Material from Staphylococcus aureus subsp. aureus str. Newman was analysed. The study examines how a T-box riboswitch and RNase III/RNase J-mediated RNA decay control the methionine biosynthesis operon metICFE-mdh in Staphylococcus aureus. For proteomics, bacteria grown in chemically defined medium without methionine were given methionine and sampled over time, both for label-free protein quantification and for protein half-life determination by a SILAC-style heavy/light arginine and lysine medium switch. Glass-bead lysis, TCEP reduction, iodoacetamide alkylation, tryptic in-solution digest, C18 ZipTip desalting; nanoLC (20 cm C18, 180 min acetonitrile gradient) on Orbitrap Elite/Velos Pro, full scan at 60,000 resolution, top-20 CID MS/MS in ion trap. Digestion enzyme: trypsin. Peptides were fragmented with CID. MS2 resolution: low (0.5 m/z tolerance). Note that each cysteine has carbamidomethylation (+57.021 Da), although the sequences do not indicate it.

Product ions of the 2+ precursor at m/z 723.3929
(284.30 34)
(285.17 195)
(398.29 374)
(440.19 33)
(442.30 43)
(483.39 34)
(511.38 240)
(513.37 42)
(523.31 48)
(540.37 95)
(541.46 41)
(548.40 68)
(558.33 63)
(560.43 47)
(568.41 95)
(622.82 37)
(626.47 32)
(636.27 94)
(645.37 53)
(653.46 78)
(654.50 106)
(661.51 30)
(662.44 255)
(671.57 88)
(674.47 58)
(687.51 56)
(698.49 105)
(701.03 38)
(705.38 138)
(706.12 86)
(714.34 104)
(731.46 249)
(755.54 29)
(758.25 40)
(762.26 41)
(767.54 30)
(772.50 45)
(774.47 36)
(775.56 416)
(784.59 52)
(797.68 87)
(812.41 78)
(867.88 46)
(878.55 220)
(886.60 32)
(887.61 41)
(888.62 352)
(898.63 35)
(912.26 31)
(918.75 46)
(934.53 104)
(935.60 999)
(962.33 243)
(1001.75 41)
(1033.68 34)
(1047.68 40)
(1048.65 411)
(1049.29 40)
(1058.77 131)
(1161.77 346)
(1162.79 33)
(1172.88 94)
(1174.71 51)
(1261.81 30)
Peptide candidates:
1. SWNGLIINYLSR[+10.0083] | 99%
Modifications: a heavy SILAC label on R12 | Chemical formula: C60[13C]6H102N14[15N]4O18 | Precursor error: +0.7 ppm | Intensity explained: 30% | Bond coverage: 9 of 11 | Protein match: HTH hxlR-type domain-containing protein (NWMN_2027, A0A0H3K9R2) | Location: 18-29 | Taxon: Staphylococcus aureus | Measured neutral mass: 1444.771 Da | Order taken from the database: S1-W2, Y9-L10
Peak identities: b5-H2O 540.37, y4 548.40, b5 558.33, y5-NH3 645.37, b6-H2O 653.46, b6-NH3 654.50, y5 662.44, b6 671.57, p-H2O++ 714.34, b7-NH3 767.54, y6 775.56, b7 784.59, y7 888.62, b8 898.63, y8 1001.75, a9 1033.68, y9 1058.77, y10 1172.88, b10 1174.71, b11 1261.81